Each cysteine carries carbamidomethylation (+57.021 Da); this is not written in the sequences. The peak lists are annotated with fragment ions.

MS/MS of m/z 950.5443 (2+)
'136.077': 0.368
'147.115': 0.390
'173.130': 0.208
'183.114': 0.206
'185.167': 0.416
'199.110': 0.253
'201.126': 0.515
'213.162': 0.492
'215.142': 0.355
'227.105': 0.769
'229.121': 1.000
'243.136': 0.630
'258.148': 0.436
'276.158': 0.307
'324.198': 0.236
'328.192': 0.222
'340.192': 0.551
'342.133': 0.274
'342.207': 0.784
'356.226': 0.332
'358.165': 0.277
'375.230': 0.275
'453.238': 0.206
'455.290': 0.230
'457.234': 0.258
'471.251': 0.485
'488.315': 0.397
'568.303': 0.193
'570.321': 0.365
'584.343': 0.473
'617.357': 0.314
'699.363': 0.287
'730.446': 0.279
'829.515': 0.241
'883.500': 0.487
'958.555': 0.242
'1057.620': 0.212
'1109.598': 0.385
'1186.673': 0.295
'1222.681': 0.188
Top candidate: none found
Precursor neutral mass: 1899.074 Da

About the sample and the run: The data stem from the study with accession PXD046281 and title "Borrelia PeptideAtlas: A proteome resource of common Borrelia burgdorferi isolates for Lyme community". The specimen is from Borreliella burgdorferi. Experimental condition: strain: B31; time: stationary phase; method: Q Exactive.